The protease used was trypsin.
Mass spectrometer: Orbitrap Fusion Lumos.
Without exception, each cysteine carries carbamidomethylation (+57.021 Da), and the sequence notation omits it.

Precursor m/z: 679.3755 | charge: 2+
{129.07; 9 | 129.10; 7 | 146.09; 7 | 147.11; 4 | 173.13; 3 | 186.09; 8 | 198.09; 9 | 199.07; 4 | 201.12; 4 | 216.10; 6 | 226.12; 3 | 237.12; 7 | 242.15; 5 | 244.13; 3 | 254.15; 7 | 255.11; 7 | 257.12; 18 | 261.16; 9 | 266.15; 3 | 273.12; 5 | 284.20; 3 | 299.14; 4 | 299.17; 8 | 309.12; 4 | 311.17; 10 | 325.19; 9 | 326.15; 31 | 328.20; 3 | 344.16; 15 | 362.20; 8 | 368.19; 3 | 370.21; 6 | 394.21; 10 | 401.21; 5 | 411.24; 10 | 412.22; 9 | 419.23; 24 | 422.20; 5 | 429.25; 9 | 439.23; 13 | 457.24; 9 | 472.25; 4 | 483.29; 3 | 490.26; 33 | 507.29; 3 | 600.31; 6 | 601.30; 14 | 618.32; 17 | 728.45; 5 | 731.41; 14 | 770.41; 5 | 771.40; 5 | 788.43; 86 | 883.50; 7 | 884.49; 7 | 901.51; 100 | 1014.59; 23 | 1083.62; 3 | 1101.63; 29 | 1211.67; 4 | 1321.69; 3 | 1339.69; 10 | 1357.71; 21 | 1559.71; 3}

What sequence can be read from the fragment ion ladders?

At charge 2+, a precursor m/z of 679.3755 gives a neutral mass of 1356.736 Da.

y fragments, read from the C-terminus, starting with one water and one proton (19.018):
y1 147.11: +128.09 = K
y2 261.16: +114.05 = N
y3 362.20: +101.04 = T
y4 419.23: +57.03 = G
y5 490.26: +71.03 = A
y6 618.32: +128.06 = Q
y7 731.41: +113.09 = L/I
y8 788.43: +57.02 = G
y9 901.51: +113.08 = L/I
y10 1014.59: +113.08 = L/I
y11 1101.63: +87.04 = S
Spacing between the final y ion and MH+: 256.11 = a gap consistent with Q + Q

b ladder from the N-terminus, baseline proton = 1.007:
b(n) 129.07: +128.06 = a gap, perhaps Q, or A + G
b(n) 257.12: +128.05 = Q
b(n) 344.16: +87.04 = S
b(n) 457.24: +113.08 = L/I

From these steps alone: <gap 128.06>QSLLGLQAGTNK. Read L as L or I.

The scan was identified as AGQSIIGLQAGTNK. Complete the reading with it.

Gap 128.06 -> AG (128.059)
Whole peptide: calculated 1356.736 Da, measured 1356.736.

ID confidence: 99%
Ions assigned: 129.07 -> b2, 129.10 -> y1-H2O, 147.11 -> y1, 173.13 -> SI-CO internal, 186.09 -> GQ internal, 198.09 -> QS-H2O internal, 201.12 -> SI internal, 216.10 -> QS internal, 242.15 -> LQ internal, 244.13 -> y2-NH3, 255.11 -> GQS-H2O internal, 257.12 -> b3, 261.16 -> y2, 273.12 -> GQS internal, 284.20 -> IIG internal, 299.17 -> GLQ internal, 326.15 -> b4-H2O, 344.16 -> b4, 362.20 -> y3, 370.21 -> GLQA internal, 401.21 -> y4-H2O, 419.23 -> y4, 429.25 -> a5, 439.23 -> b5-H2O, 457.24 -> b5, 472.25 -> y5-H2O, 490.26 -> y5, 600.31 -> y6-H2O, 601.30 -> y6-NH3, 618.32 -> y6, 731.41 -> y7, 770.41 -> y8-H2O, 771.40 -> y8-NH3, 788.43 -> y8, 883.50 -> y9-H2O, 884.49 -> y9-NH3, 901.51 -> y9, 1014.59 -> y10, 1083.62 -> y11-H2O, 1101.63 -> y11, 1211.67 -> y12-H2O